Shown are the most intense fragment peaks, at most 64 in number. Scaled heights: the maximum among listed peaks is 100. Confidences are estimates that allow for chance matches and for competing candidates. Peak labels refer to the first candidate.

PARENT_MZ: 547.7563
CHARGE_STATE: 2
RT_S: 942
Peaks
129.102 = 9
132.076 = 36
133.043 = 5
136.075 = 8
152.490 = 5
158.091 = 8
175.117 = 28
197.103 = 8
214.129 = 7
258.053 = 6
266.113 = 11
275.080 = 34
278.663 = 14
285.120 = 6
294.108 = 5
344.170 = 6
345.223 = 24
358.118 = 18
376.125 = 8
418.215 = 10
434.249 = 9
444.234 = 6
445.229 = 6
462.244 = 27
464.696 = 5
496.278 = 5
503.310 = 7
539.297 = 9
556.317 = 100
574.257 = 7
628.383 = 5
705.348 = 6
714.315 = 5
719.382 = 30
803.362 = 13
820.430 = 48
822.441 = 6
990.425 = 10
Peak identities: 556.317 = y5 | 820.430 = y7 | 275.080 = b2 | 719.382 = y6 | 175.117 = y1 | 358.118 = b3-H2O | 278.663 = y5++ | 539.297 = y5-NH3 | 376.125 = b3 | 158.091 = y1-NH3 | 136.075 = immonium Y | 258.053 = b2-NH3 | 133.043 = immonium C(cam)
ID: NC(+57.02)TYPGVQR
Match confidence: very high, 99%
Could also be: nothing close
PTMs: carbamidomethylation on C2
Elemental formula: C45H71N15O15S
Precursor mass error: +0.5 ppm
Matched intensity: 56%
Cleavages seen: 4 of 8
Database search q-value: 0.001
From protein: RNase NYN domain-containing protein (CELE_M01E5.3, A5JYZ2)
Position in protein: 120-128
Species: Caenorhabditis elegans
Order not shown by the fragments: N1-C2, P5-Q8

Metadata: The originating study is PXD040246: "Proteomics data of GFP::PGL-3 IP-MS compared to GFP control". Organism(s): Caenorhabditis elegans. Recorded for this sample: material: embryos; treatment: heat stress (26 °C); extract: GFP-Trap immunoprecipitation. The peptides come from proteins digested with trypsin. Fragment spectra were generated by HCD and measured on Orbitrap Exploris 480.